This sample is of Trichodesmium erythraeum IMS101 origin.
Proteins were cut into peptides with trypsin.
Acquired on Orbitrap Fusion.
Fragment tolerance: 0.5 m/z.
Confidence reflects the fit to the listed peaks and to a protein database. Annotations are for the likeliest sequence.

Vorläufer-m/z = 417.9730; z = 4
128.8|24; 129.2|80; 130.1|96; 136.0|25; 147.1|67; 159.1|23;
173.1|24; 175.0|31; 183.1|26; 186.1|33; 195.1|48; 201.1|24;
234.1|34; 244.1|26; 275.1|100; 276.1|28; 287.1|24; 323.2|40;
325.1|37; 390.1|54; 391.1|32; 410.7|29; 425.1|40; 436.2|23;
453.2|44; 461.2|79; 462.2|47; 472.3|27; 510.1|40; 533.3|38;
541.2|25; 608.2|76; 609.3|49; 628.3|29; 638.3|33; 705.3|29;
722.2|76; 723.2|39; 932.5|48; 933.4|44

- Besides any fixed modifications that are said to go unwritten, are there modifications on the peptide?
  No, nothing to report.

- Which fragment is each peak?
  147.1 y1 +K, 275.1 y3 +GA, 390.1 y4 +D, 461.2 y5 +A, 608.2 y6 +F, 722.2 y7 +N, 932.5 y9 +PL, 628.3 y12++ +HGK, 201.1 y2-NH3, 705.3 y7-NH3, 159.1 a2, 723.2 y7 13C

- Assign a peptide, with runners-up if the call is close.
  VSDIHGKPLNFADGAK (99%)

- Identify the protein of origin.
  3'(2'),5'-bisphosphate nucleotidase (Tery_1792, Q114M3), residues 280 to 295.